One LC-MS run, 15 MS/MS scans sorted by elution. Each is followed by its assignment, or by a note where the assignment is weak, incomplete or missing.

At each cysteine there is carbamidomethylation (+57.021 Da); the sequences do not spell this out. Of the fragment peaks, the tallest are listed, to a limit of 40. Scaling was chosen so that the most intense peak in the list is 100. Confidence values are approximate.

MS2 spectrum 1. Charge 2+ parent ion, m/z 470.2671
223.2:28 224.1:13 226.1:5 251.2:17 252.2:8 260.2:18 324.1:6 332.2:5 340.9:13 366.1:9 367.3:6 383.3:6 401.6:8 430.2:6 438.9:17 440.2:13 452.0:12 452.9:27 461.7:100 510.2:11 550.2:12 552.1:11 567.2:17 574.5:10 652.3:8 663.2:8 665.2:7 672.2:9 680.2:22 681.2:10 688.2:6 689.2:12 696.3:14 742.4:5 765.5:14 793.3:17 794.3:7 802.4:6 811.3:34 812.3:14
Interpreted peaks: 260.2 is y2 | 510.2 is y4 | 696.3 is y6 | 811.3 is y7 | 430.2 is b4 | 567.2 is b5 | 680.2 is b6 | 793.3 is b7 | 226.1 is b2-H2O | 550.2 is b5-NH3 | 663.2 is b6-NH3 | 652.3 is a6 | 461.7 is prec-H2O²⁺ | 681.2 is b6 M+1 | 812.3 is y7 M+1
Rank 1: KDADHIIK (99%)
Calculated mass: 938.5185 Da
Stretches of unproven order: A3-D4

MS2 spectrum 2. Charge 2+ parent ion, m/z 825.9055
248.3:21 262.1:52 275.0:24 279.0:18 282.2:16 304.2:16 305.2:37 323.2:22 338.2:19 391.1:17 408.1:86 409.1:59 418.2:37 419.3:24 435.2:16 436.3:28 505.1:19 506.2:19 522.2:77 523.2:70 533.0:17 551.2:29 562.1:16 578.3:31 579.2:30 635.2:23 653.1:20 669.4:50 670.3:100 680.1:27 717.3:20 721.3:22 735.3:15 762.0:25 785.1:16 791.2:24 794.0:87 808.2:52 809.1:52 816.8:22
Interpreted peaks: 680.1 is y5 | 323.2 is b3 | 436.3 is b4 | 551.2 is b5 | 721.3 is b7 | 391.1 is y3-H2O | 305.2 is b3-H2O | 418.2 is b4-H2O | 533.0 is b5-H2O | 506.2 is y4-H2O or y8-H2O²⁺ | 816.8 is prec-H2O²⁺
Rank 1: HGQLDAVIHRDDM[+15.9949]K (99%)
Calculated mass: 1649.7944 Da
Stretches of unproven order: H1-Q3, A6-V7, I8-H9, R10-K14

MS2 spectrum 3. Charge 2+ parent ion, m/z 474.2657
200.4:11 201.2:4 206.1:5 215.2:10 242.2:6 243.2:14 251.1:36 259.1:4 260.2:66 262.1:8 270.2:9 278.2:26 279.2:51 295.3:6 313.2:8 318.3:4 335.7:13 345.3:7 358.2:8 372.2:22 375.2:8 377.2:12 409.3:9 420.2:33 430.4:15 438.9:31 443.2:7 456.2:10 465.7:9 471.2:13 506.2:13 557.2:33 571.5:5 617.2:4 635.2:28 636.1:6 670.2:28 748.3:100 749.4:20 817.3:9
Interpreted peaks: 278.2 is y2 | 377.2 is y3 | 506.2 is y4 | 635.2 is y5 | 318.3 is y5²⁺ | 748.3 is y6 | 438.9 is y7²⁺ | 313.2 is b3 | 571.5 is b5 | 670.2 is b6 | 335.7 is b6²⁺ | 260.2 is y2-H2O | 617.2 is y5-H2O | 295.3 is b3-H2O | 636.1 is y5 M+1 | 749.4 is y6 M+1
Rank 1: AKLEEVMK (99%)
Calculated mass: 946.5158 Da
Stretches of unproven order: M7-K8

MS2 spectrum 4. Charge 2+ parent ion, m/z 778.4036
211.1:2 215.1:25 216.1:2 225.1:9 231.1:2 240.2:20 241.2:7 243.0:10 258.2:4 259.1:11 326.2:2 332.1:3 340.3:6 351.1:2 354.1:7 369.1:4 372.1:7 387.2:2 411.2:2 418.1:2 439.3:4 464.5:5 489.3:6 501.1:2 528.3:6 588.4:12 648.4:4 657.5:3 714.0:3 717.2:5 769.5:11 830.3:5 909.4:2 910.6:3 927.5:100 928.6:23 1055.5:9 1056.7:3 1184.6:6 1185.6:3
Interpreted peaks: 418.1 is y3 | 489.3 is y4 | 588.4 is y5 | 717.2 is y6 | 830.3 is y7 | 927.5 is y8 | 1055.5 is y9 | 528.3 is y9²⁺ | 1184.6 is y10 | 657.5 is y11²⁺ | 714.0 is y12²⁺ | 243.0 is b2 | 372.1 is b3 | 501.1 is b4 | 909.4 is y8-H2O | 910.6 is y8-NH3 | 648.4 is y11-H2O²⁺ | 225.1 is b2-H2O | 354.1 is b3-H2O | 215.1 is a2 | 769.5 is prec-H2O²⁺ | 928.6 is y8 M+1 | 1056.7 is y9 M+1 | 1185.6 is y10 M+1
Rank 1: EIEEKPLEVAQDR (99%)
Calculated mass: 1554.7890 Da
Stretches of unproven order: Q11-R13

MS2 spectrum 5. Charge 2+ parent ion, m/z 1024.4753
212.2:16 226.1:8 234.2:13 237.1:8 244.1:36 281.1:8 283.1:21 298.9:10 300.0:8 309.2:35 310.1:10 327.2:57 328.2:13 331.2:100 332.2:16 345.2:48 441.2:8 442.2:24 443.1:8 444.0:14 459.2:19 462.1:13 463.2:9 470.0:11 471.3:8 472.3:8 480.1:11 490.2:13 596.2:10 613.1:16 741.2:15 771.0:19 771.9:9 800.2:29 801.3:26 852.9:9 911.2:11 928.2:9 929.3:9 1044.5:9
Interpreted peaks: 234.2 is y2 | 331.2 is y3 | 459.2 is y4 | 771.0 is y14²⁺ | 244.1 is b2 | 345.2 is b3 | 441.2 is y4-H2O | 442.2 is y4-NH3 | 226.1 is b2-H2O | 327.2 is b3-H2O | 490.2 is b4-H2O | 443.1 is y4-NH3 M+1
Rank 1: ENTYPNASQDQPMLQPSK (90%)
Calculated mass: 2046.9317 Da
Stretches of unproven order: E1-N2, P5-L14, S17-K18

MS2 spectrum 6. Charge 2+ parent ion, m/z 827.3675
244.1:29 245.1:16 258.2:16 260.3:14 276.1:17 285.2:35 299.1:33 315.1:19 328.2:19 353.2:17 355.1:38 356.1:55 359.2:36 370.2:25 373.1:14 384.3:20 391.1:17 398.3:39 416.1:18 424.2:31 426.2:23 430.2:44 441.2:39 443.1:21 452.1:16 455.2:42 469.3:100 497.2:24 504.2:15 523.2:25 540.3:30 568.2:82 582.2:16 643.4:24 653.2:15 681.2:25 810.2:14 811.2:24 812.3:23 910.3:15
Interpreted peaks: 276.1 is y2 | 391.1 is y3 | 504.2 is y4 | 811.2 is y7 | 910.3 is y8 | 244.1 is b3 | 443.1 is b5 | 258.2 is y2-H2O | 373.1 is y3-H2O | 355.1 is b4-NH3 | 426.2 is b5-NH3
Rank 1: GDAQAGDEVGSYIDEK (90%)
Calculated mass: 1652.7166 Da
Stretches of unproven order: G1-A3, Q4-A5, G6-E8, G10-Y12, E15-K16

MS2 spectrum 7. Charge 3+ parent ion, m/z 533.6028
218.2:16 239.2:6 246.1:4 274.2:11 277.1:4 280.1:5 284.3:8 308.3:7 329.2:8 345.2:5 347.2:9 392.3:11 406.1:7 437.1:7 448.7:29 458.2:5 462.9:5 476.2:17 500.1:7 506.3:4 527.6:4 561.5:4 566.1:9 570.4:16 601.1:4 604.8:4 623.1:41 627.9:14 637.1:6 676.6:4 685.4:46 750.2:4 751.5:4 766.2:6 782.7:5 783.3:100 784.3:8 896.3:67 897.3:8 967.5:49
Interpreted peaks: 406.1 is y6²⁺ | 462.9 is y7²⁺ | 506.3 is y8²⁺ | 570.4 is y9²⁺ | 627.9 is y10²⁺ | 685.4 is y11²⁺ | 500.1 is y12³⁺ | 345.2 is b3 | 329.2 is b6-H2O²⁺
Rank 1: TKDDQSLGEFFRR (99%)
Calculated mass: 1597.7849 Da
Stretches of unproven order: G8-R13

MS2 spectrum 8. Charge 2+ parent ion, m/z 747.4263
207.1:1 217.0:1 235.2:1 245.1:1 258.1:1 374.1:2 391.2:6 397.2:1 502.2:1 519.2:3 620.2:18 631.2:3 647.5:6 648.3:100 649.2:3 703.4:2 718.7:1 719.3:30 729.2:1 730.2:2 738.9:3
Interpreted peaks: 647.5 is b6-NH3
Rank 1: QLLGDHLQIVTTR (60%); or none of these (40%)

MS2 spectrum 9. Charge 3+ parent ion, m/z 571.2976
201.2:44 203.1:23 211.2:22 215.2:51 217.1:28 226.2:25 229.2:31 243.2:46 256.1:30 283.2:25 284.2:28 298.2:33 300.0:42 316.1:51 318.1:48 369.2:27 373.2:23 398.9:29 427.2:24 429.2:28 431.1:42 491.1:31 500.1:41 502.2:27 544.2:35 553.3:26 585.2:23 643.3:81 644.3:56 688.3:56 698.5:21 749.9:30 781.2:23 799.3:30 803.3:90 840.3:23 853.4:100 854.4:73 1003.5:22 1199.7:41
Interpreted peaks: 643.3 is y6 | 853.4 is y8 | 427.2 is y8²⁺ | 799.3 is y15²⁺ | 203.1 is b2 | 318.1 is b3 | 300.0 is b3-H2O | 431.1 is b4 or y4
Rank 1: DSDIEADIPLPDGVKK (90%)
Calculated mass: 1710.8676 Da
Stretches of unproven order: I4-I8, P9-L10, P11-K16

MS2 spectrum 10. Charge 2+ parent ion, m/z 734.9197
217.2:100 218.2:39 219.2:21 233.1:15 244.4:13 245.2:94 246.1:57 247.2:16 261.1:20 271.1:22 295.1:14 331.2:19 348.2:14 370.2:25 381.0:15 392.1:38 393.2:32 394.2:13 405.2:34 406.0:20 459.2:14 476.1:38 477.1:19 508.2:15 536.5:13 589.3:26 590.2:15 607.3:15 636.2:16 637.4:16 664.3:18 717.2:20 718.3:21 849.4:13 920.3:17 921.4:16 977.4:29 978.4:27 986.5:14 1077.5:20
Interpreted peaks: 637.4 is y6 | 849.4 is y8 | 986.5 is y9 | 271.1 is b3 | 370.2 is b4
Rank 1: GVNVIHVLGFQSAK (90%)
Calculated mass: 1467.8198 Da
Stretches of unproven order: G1-N3, V7-L8, G9-K14

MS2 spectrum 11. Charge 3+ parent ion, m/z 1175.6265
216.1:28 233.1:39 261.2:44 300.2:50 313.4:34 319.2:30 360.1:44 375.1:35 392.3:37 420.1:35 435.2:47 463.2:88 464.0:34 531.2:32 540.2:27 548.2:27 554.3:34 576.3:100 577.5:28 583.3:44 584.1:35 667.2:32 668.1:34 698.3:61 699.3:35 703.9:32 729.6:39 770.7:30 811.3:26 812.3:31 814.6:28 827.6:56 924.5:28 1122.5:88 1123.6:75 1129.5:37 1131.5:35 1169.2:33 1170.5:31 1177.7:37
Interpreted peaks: 319.2 is y3 | 420.1 is y4 | 583.3 is y5 | 698.3 is y6 | 811.3 is y7 | 924.5 is y8 | 1122.5 is y10 | 300.2 is b3 | 463.2 is b4 | 576.3 is b5 | 1129.5 is b11 | 729.6 is b14²⁺ | 814.6 is b16-H2O²⁺ | 548.2 is a5 | 577.5 is b5 M+1 | 699.3 is y6 M+1 | 1123.6 is y10 M+1
Rank 1: AIDYLKPGSAIINTTSINPYVGNPTLIDYTATK (90%)
Calculated mass: 3523.8450 Da
Stretches of unproven order: A1-D3, K6-I11, I12-T14, T15-N23, P24-T25, A31-K33

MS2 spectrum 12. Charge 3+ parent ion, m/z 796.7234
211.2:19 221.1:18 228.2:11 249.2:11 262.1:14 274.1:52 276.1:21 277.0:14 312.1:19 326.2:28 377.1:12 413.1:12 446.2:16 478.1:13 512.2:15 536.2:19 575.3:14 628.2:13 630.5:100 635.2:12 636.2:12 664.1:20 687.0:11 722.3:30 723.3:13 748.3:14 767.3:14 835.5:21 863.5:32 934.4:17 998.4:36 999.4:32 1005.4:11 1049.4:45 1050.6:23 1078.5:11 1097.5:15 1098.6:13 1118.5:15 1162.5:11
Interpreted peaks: 446.2 is y4 | 575.3 is y5 | 722.3 is y6 | 835.5 is y7 | 998.4 is y8 | 1097.5 is y9 | 276.1 is b2 | 478.1 is b4 | 664.1 is b5 | 228.2 is y2-H2O | 748.3 is y13-H2O²⁺ | 636.2 is a5 | 723.3 is y6 M+1 | 1098.6 is y9 M+1
Rank 1: FQSDWPNNSSQVYLFESLVK (90%)
Calculated mass: 2387.1434 Da
Stretches of unproven order: F1-Q2, S3-D4, P6-Q11, S17-K20

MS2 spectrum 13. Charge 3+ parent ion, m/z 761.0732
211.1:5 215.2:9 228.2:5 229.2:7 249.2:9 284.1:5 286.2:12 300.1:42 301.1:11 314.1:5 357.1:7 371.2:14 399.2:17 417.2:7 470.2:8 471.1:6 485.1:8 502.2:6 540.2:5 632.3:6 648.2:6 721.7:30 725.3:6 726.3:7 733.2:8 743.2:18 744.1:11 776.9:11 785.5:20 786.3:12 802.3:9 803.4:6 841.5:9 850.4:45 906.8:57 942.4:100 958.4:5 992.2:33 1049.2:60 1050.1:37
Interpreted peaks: 721.7 is y11²⁺ | 850.4 is y13²⁺ | 906.8 is y14²⁺ | 942.4 is y15²⁺ | 1049.2 is y17²⁺ | 300.1 is b3 | 399.2 is b4 | 470.2 is b5 | 314.1 is y2-NH3 | 371.2 is a4 | 785.5 is y12²⁺ or b14²⁺
Rank 1: AIDVALEQPYLEINSFFRR (90%)
Calculated mass: 2280.1903 Da
Stretches of unproven order: A1-I2, E7-Q8, P9-R19

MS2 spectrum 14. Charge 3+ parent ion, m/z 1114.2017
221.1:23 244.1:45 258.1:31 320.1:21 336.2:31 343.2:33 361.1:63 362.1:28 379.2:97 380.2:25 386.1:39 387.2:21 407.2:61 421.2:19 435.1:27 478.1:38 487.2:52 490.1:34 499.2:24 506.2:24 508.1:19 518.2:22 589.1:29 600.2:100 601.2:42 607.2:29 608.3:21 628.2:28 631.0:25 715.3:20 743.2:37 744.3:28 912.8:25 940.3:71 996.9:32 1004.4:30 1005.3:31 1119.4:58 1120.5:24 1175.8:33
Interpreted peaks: 343.2 is y3 | 487.2 is y5 | 600.2 is y6 | 715.3 is y7 | 1004.4 is y10 | 1119.4 is y11 | 940.3 is y18²⁺ | 996.9 is y19²⁺ | 244.1 is b3 | 407.2 is b4 | 506.2 is b5 | 607.2 is b6 | 601.2 is y6 M+1 | 1120.5 is y11 M+1
Rank 1: ADGYVTPCQLEDLPLGHILEDSMADIGSPAR (90%)
Calculated mass: 3339.5751 Da
Stretches of unproven order: A1-G3, P7-D12, P14-E20, S22-A24, G27-S28, P29-R31

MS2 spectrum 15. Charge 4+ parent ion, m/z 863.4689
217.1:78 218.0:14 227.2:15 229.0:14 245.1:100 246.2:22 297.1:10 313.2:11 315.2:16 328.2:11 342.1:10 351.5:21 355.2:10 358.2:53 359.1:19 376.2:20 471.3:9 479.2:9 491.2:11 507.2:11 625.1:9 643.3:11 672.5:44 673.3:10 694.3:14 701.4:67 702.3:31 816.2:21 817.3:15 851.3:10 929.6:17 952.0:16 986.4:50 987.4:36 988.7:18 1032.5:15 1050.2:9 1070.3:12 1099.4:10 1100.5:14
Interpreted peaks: 491.2 is y4 | 701.4 is y6 | 351.5 is y6²⁺ | 816.2 is y7 | 929.6 is y8 | 986.4 is y9 | 1099.4 is y10 | 672.5 is y12²⁺ | 851.3 is y15²⁺ | 245.1 is b2 | 358.2 is b3 | 471.3 is b4 | 217.1 is a2 | 702.3 is y6 M+1 | 987.4 is y9 M+1
Rank 1: LMLIQAFLSKPDMYVIDEPFIGLDPISTKR (90%)
Calculated mass: 3449.8343 Da
Stretches of unproven order: L1-M2, Q5-V15, I16-E18, P19-F20, P25-I26, S27-R30

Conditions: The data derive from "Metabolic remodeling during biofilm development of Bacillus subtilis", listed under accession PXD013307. In terms of species, the sample is from Bacillus subtilis subsp. subtilis NCIB 3610 = ATCC 6051 = DSM 10. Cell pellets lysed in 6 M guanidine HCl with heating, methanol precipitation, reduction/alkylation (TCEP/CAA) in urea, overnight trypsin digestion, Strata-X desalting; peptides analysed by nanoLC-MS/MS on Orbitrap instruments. Sample conditions: strain: NCIB 3610; material: pellicle biofilm cells; time: 32 h. Proteins were subjected to digestion with trypsin. Acquired with HCD fragmentation. Expect fragment mass errors of up to 0.5 m/z.